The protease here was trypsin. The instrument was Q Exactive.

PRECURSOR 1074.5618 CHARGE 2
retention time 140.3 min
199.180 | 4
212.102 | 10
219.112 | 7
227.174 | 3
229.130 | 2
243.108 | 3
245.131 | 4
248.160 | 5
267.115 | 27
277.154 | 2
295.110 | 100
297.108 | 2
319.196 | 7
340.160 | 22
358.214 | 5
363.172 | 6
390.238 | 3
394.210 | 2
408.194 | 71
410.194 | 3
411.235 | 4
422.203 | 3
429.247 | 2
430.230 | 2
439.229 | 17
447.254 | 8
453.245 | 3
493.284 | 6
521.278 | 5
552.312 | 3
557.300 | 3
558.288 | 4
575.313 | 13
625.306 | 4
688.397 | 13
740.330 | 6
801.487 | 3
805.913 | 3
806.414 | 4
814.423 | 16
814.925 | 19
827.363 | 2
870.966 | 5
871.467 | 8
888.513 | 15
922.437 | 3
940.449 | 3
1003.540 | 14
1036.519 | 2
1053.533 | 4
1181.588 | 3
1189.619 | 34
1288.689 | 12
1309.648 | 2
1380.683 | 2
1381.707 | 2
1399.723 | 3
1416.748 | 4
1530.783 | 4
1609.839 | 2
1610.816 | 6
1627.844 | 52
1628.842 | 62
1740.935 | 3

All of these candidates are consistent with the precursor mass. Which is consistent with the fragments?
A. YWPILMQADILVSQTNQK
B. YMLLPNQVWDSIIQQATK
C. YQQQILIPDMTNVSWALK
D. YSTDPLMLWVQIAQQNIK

It is B, YMLLPNQVWDSIIQQATK. Number of matched b and y ions: 1 for A, 19 for B, 0 for C and 0 for D.

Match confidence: 99%
Fragment matches:
199.180,LL-CO internal
212.102,PN internal
227.174,LL internal
243.108,NQ internal
245.131,ML internal
248.160,y2
267.115,a2
295.110,b2
319.196,y3
340.160,PNQ internal
358.214,MLL internal
408.194,b3
429.247,y4-H2O
430.230,y4-NH3
439.229,PNQV internal
447.254,y4
453.245,LPNQ internal
493.284,a4
521.278,b4
557.300,y5-H2O
558.288,y5-NH3
575.313,y5
625.306,PNQVW internal
688.397,y6
740.330,PNQVWD internal
801.487,y7
805.913,y14-NH3^2
806.414,y14-NH3^2 13C
814.423,y14^2
814.925,y14^2 13C
870.966,y15^2
871.467,y15^2 13C
888.513,y8
1003.540,y9
1189.619,y10
1288.689,y11
1399.723,y12-NH3
1416.748,y12
1530.783,y13
1609.839,y14-H2O
1610.816,y14-NH3
1627.844,y14
1628.842,y14 13C
1740.935,y15